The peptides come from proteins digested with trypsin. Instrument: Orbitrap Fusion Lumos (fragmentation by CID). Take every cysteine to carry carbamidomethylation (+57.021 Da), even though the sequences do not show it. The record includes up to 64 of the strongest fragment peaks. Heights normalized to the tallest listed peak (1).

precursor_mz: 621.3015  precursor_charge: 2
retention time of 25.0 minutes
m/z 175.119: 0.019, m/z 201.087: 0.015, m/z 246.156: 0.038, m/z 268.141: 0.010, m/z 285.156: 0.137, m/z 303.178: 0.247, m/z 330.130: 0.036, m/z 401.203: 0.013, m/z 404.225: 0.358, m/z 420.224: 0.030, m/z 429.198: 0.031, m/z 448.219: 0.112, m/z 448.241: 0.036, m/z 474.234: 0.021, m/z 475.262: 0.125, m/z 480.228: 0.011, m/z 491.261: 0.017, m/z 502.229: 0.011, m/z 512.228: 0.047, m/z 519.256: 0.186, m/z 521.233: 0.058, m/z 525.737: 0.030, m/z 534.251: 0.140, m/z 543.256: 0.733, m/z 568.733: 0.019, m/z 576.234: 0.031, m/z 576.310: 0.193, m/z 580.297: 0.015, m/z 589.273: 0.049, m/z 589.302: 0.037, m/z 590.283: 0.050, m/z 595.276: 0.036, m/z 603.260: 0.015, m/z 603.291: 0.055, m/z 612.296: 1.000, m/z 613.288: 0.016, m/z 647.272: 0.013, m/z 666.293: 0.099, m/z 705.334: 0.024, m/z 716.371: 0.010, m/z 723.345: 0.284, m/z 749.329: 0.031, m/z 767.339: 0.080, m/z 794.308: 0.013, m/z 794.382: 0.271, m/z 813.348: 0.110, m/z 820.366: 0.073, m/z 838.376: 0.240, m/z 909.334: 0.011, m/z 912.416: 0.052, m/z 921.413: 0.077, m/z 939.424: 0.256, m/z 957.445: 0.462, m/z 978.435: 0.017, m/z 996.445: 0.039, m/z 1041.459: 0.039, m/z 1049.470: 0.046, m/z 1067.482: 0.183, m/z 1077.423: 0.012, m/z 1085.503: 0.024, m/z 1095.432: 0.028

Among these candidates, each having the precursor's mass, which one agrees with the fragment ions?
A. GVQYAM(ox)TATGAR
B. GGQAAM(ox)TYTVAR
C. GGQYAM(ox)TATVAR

A, which is GVQYAM(ox)TATGAR.

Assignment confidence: 99%
Explained peaks:
mz,ion
175.119,y1
246.156,y2
285.156,b3
303.178,y3
404.225,y4
420.224,a4
448.219,b4
475.262,y5
491.261,a5
502.229,b5-NH3
519.256,b5
534.251,y10-H2O^2
543.256,y10^2
576.310,y6
589.302,parent-CH4SO^2
612.296,parent-H2O^2
666.293,b6
705.334,y7-H2O
723.345,y7
749.329,b7-H2O
767.339,b7
794.382,y8
820.366,b8-H2O
838.376,b8
921.413,b9-H2O
939.424,b9
957.445,y9
978.435,b10-H2O
996.445,b10
1049.470,b11-H2O
1067.482,b11
1085.503,y10